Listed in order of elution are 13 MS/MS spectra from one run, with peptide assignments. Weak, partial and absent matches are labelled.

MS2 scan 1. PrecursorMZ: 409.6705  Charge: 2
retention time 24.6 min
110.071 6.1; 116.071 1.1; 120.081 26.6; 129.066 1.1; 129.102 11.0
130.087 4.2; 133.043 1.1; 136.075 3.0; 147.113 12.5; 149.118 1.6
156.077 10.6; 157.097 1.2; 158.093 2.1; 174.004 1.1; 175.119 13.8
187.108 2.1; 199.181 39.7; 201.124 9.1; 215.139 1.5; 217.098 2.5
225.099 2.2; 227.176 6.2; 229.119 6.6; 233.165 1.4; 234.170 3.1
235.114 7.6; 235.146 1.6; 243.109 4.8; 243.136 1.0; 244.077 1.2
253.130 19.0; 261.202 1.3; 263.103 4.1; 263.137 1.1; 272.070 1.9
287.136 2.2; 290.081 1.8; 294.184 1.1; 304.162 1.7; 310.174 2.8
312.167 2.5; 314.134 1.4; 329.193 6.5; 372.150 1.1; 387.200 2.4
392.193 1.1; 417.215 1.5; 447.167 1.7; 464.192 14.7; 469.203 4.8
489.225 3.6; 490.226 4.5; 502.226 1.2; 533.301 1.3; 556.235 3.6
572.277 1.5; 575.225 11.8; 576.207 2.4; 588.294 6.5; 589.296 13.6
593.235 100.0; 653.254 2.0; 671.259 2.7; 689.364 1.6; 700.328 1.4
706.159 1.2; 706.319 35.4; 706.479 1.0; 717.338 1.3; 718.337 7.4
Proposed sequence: FDSPESH
Confidence: 0.90
Error: +2.7 ppm
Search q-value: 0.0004
Order taken from the database: none
Fragment ions: immonium F (120.081), y1 (156.077), immonium H (110.071), y2 (243.109), y4 (469.203), b2 (263.103), y5 (556.235), y6 (671.259), y2-H2O (225.099), y6-H2O (653.254), y3 (372.150)

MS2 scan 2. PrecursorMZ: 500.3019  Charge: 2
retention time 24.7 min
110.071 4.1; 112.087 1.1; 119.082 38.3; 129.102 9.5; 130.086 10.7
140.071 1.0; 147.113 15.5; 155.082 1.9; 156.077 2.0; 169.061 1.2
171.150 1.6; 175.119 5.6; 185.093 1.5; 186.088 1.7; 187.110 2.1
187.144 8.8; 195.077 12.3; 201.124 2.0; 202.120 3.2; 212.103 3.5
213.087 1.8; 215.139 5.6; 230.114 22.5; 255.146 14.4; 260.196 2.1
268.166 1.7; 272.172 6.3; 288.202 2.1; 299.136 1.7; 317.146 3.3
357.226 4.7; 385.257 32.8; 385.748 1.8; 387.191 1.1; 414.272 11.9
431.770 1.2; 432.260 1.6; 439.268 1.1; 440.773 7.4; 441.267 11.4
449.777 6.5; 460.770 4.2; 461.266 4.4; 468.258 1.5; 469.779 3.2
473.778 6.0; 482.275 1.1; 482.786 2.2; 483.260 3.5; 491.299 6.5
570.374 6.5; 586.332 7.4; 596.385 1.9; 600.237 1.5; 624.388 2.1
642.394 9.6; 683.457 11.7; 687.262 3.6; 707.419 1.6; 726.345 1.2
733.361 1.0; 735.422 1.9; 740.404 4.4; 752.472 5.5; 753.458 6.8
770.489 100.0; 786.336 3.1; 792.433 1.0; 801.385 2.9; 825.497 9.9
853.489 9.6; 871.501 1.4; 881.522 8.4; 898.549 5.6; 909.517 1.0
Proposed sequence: TQSLRPGIK
Confidence: 0.99
Error: +2.0 ppm
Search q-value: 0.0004
Order taken from the database: P6-G7
Fragment ions: y7 (770.489), b2 (230.114), y1 (147.113), y4 (414.272), y6 (683.457), y8-NH3++ (441.267), y1-NH3 (130.086), a8 (825.497), b8 (853.489), y1-H2O (129.102), y8-NH3 (881.522), y8-H2O++ (440.773), b5 (586.332), y7-NH3 (753.458), y5 (570.374), y8++ (449.777), precursor-H2O++ (491.299), y8 (898.549), y7-H2O (752.472), internal-SLR (357.226), b7 (740.404), b2-H2O (212.103), b3 (317.146), a2 (202.120), y2 (260.196), internal-SL (201.124), internal-PG (155.082), b2-NH3 (213.087), y7++ (385.748), b3-H2O (299.136), internal-PGI (268.166), immonium R-NH3 (112.087)

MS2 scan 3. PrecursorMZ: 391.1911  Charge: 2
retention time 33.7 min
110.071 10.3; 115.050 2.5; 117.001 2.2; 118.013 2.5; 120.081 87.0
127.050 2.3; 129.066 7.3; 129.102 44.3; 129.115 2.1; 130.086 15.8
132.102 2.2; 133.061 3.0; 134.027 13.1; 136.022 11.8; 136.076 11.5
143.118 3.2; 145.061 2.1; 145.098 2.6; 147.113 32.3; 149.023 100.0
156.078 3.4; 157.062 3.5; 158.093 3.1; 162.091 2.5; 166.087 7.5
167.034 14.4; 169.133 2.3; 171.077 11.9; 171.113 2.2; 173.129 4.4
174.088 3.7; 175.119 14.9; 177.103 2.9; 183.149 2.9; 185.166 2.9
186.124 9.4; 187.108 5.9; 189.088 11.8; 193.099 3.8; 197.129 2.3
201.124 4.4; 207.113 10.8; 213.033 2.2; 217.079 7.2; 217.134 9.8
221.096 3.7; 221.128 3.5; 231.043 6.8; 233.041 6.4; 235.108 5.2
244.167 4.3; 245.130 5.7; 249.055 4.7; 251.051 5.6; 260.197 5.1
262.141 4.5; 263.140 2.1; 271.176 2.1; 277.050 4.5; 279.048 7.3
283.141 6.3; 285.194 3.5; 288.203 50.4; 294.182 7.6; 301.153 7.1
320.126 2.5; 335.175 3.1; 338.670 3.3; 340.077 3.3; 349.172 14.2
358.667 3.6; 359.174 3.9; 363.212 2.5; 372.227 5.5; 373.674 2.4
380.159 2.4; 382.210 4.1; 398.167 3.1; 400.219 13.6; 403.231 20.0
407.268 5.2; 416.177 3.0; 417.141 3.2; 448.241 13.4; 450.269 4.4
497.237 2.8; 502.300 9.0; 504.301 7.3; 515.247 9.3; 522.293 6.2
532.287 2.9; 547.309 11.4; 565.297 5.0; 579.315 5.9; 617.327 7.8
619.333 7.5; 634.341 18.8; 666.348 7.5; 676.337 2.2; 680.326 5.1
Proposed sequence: TDDGKVF
Confidence: 0.35
Fragment ions: immonium F (120.081), a2 (189.088), y1 (166.087), b2 (217.079), y6 (680.326), y5 (565.297), y4 (450.269)

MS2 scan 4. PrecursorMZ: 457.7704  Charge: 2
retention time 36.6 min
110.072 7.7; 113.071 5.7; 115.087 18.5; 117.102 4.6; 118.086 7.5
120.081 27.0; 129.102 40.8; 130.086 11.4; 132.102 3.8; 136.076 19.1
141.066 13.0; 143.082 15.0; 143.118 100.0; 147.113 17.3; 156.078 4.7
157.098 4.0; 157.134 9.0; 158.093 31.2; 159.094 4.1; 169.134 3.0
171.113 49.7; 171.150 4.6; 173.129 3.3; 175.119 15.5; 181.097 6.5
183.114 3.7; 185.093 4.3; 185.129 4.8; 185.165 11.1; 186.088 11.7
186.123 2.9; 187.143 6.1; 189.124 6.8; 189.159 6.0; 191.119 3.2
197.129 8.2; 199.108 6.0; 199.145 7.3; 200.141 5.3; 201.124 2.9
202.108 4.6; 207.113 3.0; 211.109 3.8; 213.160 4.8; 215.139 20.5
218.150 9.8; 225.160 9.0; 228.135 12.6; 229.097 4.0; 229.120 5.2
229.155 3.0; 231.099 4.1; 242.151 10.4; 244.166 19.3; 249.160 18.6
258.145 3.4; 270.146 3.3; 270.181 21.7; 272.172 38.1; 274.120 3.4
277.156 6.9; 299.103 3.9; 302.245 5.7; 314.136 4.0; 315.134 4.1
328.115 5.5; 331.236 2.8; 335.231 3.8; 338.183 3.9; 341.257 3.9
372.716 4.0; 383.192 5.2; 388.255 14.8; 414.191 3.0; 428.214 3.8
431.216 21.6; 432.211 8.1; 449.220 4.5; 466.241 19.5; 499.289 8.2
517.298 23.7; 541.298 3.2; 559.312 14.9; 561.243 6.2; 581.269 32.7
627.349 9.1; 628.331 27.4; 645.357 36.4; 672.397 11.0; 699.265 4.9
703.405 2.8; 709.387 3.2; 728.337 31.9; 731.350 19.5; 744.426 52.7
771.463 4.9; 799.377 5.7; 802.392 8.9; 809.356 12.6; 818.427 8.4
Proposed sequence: GIVQEGLAK
Confidence: 0.99
Error: +3.2 ppm
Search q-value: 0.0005
Order taken from the database: G1-I2
Fragment ions: a2 (143.118), y7 (744.426), b2 (171.113), y1-H2O (129.102), y6 (645.357), y6-NH3 (628.331), y5 (517.298), b3 (270.181), y1 (147.113), y4 (388.255), y1-NH3 (130.086), internal-GLA (242.151), y2 (218.150), y6-H2O (627.349), y5-H2O (499.289), y2-H2O (200.141), y7++ (372.716), internal-QEGL (428.214), y2-NH3 (201.124), y3 (331.236)

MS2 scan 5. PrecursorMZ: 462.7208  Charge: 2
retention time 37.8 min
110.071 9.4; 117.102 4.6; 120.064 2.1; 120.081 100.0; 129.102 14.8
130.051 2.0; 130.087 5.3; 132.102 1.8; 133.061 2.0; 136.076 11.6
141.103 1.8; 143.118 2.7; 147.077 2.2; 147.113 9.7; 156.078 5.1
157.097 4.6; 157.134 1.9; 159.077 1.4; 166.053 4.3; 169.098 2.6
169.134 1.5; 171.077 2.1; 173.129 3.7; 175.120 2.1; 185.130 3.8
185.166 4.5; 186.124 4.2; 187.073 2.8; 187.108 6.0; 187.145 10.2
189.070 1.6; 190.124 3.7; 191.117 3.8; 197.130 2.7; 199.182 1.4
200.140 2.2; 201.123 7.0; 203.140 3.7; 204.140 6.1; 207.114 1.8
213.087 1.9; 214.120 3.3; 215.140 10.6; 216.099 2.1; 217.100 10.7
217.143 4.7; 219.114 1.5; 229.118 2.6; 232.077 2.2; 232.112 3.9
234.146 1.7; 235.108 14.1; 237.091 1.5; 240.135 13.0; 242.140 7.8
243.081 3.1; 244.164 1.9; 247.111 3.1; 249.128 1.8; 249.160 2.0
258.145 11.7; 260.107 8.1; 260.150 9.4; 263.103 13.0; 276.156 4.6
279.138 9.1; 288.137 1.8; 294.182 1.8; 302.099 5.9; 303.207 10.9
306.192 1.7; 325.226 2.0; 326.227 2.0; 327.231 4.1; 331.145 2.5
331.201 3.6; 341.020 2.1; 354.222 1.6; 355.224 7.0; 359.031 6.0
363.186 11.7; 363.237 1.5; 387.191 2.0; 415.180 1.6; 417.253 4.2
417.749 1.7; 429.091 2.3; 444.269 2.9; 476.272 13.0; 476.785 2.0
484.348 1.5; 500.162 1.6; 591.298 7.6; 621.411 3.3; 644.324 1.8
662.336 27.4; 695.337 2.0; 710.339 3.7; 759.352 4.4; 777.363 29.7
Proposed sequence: FDADLSEK
Confidence: 0.99
Error: +3.7 ppm
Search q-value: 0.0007
Order taken from the database: none
Fragment ions: immonium F (120.081), y7 (777.363), y6 (662.336), y1-H2O (129.102), a2 (235.108), b2 (263.103), y4 (476.272), y3 (363.186), y2-H2O (258.145), y1 (147.113), y5 (591.298), internal-LS (201.123), internal-DAD (302.099), y1-NH3 (130.087), y2 (276.156), y7-H2O (759.352), internal-LS-CO (173.129), internal-DA (187.073), internal-DL (229.118), y6-H2O (644.324), internal-DADL (415.180), internal-DA-CO (159.077)

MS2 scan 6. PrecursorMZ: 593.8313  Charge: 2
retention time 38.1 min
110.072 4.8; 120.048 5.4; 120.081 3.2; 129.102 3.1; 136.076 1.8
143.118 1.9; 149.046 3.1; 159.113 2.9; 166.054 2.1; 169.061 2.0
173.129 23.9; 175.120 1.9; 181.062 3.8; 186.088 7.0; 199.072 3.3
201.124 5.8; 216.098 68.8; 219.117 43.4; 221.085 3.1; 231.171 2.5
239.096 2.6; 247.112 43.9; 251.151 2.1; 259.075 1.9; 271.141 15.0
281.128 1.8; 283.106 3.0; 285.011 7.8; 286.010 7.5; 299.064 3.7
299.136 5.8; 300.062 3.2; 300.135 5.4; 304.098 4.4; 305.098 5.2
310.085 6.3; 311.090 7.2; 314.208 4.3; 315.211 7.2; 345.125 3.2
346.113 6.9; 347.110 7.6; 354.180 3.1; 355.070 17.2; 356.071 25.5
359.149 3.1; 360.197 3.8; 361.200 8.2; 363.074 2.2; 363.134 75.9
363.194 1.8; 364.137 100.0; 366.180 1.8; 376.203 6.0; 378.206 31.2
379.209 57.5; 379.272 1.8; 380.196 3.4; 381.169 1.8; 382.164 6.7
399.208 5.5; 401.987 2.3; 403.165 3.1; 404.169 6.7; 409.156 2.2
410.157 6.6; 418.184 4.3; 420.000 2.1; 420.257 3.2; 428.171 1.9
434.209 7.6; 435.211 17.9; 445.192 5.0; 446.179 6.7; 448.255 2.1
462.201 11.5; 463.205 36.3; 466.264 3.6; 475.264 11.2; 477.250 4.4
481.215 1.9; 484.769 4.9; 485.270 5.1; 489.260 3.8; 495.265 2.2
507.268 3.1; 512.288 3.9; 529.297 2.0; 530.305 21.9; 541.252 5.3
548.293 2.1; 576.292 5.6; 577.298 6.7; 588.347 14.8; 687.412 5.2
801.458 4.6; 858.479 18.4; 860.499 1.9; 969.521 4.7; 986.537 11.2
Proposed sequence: SIQGNVIVSNR
Confidence: 0.85
Error: +1.2 ppm
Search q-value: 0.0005
Order taken from the database: S1-I2, V8-N10
Fragment ions: a2 (173.129), y8 (858.479), y5 (588.347), y9 (986.537), y4 (475.264), b2 (201.124), y6 (687.412), y9-H2O++ isotope (485.270), y9-H2O++ (484.769), y9-NH3 (969.521), y7 (801.458), y1 (175.120)

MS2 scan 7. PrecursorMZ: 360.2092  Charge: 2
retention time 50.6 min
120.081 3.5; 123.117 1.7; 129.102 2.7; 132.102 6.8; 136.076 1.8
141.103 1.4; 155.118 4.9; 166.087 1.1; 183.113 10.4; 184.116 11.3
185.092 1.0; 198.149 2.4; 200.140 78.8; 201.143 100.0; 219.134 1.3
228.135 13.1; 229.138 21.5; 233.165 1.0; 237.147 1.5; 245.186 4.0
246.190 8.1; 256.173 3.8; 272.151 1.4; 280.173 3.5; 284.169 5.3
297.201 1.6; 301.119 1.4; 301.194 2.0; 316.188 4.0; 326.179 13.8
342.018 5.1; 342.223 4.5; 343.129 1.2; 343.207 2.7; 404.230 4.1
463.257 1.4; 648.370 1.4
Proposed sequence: AGKFPSL
Confidence: 0.90
Error: +3.4 ppm
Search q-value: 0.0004
Order taken from the database: G2-K3
Fragment ions: y1 (132.102), b4 (404.230), y3 (316.188), immonium F (120.081), y4 (463.257), y6 (648.370), y2 (219.134)

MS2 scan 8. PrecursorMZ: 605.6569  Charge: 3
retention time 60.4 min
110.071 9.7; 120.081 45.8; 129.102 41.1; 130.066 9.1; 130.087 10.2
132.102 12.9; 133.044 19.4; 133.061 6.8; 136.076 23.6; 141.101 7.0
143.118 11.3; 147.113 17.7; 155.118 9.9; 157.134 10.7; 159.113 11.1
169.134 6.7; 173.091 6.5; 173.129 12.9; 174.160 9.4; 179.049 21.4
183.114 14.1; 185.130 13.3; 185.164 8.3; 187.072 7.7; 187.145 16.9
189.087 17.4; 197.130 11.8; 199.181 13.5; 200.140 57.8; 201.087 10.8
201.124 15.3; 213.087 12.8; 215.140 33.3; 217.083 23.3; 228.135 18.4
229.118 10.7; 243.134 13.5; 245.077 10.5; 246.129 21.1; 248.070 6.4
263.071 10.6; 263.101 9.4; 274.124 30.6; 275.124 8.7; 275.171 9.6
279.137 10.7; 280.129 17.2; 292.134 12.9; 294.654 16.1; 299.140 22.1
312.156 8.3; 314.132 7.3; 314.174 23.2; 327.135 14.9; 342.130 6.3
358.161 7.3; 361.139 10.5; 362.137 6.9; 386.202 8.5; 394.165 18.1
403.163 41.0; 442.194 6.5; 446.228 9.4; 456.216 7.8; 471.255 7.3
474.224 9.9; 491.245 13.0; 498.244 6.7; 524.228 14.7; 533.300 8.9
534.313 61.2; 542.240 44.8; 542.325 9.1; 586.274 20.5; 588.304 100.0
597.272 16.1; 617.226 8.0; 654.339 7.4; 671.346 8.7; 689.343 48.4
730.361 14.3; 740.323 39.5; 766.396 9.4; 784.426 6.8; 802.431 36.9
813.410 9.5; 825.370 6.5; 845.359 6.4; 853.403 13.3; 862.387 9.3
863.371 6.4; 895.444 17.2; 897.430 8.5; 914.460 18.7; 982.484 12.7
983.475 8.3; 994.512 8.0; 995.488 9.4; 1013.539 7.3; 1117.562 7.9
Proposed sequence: NLDNKIDTVLTPSEQK
Confidence: 0.99
Error: +3.7 ppm
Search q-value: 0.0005
Order taken from the database: N1-L2, D3-I6, S13-E14
Fragment ions: y5 (588.304), a2 (200.140), y6 (689.343), y1-H2O (129.102), y7 (802.431), y4++ (246.129), b8 (914.460), b2 (228.135), y1 (147.113), y5++ (294.654), y4 (491.245), y1-NH3 (130.087), y4-NH3 (474.224), y2 (275.171), b7 (813.410), y6-H2O (671.346), y3-H2O (386.202), b8-NH3 (897.430), y10 (1117.562), b12-NH3++ (654.339), internal-LDNK (471.255), b9 (1013.539), y7-H2O (784.426), internal-PSEQ (442.194)

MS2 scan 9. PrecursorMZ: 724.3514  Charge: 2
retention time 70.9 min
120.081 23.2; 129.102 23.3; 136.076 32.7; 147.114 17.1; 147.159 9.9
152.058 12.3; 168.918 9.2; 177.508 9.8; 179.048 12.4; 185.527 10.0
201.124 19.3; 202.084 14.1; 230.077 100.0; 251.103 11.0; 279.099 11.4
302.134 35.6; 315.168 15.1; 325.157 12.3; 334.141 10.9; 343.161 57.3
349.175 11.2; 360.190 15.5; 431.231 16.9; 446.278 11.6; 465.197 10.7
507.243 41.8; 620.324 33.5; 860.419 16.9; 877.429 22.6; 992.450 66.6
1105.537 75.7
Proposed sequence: NDILDQEIGTSDK
Confidence: 0.99
Error: +3.1 ppm
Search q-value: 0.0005
Order taken from the database: N1-D2, Q6-E7, G9-T10, S11-D12
Fragment ions: b2 (230.077), y10 (1105.537), y9 (992.450), b3 (343.161), y5 (507.243), y6 (620.324), y1-H2O (129.102), y8 (877.429), y1 (147.114), a3 (315.168), a2 (202.084), b3-H2O (325.157), y3 (349.175)

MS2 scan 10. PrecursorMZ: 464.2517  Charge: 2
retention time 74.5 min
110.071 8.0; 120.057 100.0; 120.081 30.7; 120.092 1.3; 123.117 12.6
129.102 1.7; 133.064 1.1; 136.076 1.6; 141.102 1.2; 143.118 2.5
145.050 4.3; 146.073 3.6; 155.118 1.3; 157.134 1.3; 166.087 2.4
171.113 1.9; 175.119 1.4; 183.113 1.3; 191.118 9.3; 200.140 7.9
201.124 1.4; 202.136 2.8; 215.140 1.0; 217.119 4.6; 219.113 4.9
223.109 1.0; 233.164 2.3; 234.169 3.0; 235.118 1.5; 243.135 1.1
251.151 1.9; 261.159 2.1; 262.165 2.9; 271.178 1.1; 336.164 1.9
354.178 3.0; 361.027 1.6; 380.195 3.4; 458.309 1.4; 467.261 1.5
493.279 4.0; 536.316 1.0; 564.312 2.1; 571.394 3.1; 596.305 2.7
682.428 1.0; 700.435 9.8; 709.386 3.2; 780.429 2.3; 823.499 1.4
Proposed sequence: FAIEIHPT
Confidence: 0.95
Error: +2.9 ppm
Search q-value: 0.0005
Order taken from the database: P7-T8
Fragment ions: immonium F (120.081), a2 (191.118), immonium H (110.071), b2 (219.113), y2 (217.119), internal-IEIH (493.279), internal-EIH (380.195), y6 (709.386), y3 (354.178), y5 (596.305), y7 (780.429), y3-H2O (336.164), y4 (467.261)

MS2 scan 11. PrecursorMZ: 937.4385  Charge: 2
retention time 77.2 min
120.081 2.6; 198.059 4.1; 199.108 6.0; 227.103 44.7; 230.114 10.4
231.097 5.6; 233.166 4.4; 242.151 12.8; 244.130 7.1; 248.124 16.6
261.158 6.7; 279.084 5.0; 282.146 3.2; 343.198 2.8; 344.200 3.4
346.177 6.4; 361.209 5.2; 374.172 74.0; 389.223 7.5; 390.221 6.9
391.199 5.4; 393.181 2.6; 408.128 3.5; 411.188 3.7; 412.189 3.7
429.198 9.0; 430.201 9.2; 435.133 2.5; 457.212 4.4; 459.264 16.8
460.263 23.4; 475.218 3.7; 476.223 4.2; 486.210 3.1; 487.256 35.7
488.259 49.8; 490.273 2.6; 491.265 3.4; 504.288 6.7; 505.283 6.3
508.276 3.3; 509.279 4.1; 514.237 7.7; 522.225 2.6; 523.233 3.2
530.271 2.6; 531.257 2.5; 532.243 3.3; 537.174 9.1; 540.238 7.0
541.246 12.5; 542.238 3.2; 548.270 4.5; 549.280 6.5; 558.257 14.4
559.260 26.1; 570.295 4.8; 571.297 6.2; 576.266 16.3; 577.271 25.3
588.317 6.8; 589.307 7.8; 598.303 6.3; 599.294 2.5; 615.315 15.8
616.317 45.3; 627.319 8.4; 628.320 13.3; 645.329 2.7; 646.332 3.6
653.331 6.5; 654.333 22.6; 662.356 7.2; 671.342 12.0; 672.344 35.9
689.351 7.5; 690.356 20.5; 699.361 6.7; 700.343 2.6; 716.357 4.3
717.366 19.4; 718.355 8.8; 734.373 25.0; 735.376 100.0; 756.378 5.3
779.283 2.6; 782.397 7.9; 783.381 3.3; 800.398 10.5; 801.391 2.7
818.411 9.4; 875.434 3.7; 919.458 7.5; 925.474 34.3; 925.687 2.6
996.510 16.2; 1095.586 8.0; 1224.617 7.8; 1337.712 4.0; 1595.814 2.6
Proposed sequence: unknown

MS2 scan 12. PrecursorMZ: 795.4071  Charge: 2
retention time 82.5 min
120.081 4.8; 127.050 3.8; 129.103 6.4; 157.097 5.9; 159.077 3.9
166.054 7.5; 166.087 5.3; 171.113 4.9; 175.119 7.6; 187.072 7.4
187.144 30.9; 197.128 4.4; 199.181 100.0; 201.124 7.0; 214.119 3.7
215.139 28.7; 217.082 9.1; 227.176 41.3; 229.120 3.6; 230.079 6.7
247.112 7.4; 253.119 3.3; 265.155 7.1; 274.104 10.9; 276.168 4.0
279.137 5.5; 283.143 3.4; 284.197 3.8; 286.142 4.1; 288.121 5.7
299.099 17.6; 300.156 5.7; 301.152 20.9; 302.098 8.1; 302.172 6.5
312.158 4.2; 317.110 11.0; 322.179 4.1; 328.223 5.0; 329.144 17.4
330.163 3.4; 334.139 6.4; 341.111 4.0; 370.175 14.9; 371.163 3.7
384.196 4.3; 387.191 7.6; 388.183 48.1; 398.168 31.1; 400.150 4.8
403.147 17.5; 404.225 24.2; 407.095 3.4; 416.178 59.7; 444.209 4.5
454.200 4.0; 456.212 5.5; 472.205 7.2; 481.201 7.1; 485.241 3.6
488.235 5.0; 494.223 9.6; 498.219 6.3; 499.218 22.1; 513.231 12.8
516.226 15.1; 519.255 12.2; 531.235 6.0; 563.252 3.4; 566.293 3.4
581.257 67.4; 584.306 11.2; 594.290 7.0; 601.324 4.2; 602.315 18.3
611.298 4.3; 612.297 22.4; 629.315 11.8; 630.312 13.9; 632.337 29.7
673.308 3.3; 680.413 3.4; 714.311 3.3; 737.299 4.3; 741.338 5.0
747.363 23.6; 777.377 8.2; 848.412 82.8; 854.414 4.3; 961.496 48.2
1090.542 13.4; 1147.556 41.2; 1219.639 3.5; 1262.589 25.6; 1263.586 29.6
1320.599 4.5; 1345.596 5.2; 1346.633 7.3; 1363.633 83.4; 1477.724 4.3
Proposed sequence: IITDGEITDLDQTR
Confidence: 0.99
Error: +3.3 ppm
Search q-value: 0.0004
Order taken from the database: none
Fragment ions: a2 (199.181), y12 (1363.633), y7 (848.412), y8 (961.496), b2 (227.176), y10 (1147.556), internal-IT-CO (187.144), y5 (632.337), y11 isotope (1263.586), internal-IT (215.139), y11 (1262.589), y3 (404.225), y6 (747.363), internal-TDGE (403.147), y9 (1090.542), y4 (519.255), b6 (629.315), internal-TDG (274.104), internal-TD (217.082), internal-DGE (302.098), internal-ITDG (387.191), y1 (175.119), internal-GE (187.072), internal-DLDQ (472.205), internal-DL-CO (201.124), internal-GEI (300.156), b3 (328.223), internal-IT-H2O (197.128), b6-H2O (611.298), a6 (601.324), y2 (276.168), internal-GE-CO (159.077), internal-DL (229.120)

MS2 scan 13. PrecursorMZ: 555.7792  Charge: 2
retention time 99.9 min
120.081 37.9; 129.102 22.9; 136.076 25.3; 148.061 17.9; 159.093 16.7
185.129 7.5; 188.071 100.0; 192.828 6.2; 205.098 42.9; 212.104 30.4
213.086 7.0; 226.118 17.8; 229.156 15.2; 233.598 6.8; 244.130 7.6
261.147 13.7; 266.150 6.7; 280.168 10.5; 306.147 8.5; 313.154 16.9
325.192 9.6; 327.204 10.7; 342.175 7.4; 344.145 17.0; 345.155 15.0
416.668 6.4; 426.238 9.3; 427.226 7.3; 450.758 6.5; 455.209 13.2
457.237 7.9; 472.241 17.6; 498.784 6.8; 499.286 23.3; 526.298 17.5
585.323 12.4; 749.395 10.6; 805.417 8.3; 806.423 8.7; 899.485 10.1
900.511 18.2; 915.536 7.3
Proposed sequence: KLDDLYGTW
Confidence: 0.98
Error: +4.1 ppm
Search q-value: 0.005
Order taken from the database: K1-D4, Y6-G7
Fragment ions: y1 (205.098), immonium Y (136.076), b4 (472.241), internal-LDD (344.145), immonium W (159.093), y3-H2O (345.155), b4-NH3 (455.209), b5 (585.323), y2 (306.147), b7 (805.417)

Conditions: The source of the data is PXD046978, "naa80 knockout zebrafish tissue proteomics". The sample was sourced from Danio rerio. Sample details: material: gut; genotype: wild type. Peptides were generated by digestion with trypsin. Fragment spectra were generated by HCD and measured on Orbitrap Exploris 480.